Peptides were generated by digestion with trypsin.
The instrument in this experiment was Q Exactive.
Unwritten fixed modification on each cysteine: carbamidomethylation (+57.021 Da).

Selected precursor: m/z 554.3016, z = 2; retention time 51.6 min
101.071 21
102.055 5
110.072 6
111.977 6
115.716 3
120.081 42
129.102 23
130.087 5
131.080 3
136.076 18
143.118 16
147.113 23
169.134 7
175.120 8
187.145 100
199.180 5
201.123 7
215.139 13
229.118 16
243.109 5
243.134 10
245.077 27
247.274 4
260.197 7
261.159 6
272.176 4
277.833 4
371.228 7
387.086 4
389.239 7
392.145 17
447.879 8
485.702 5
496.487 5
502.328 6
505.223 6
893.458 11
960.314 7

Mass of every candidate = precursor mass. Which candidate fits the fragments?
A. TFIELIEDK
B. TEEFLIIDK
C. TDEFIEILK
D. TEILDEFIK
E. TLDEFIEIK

Choice E (TLDEFIEIK). The number of matched b and y ions is 1 for A, 1 for B, 3 for C, 2 for D and 6 for E.

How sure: 0.99
Interpreted peaks:
147.113 → y1
260.197 → y2
389.239 → y3
502.328 → y4
893.458 → y7
215.139 → b2
129.102 → y1-H2O
130.087 → y1-NH3
371.228 → y3-H2O
187.145 → a2
201.123 → int LD-CO
229.118 → int LD
243.134 → int IE
245.077 → int DE
261.159 → int FI
392.145 → int DEF
102.055 → E immonium
120.081 → F immonium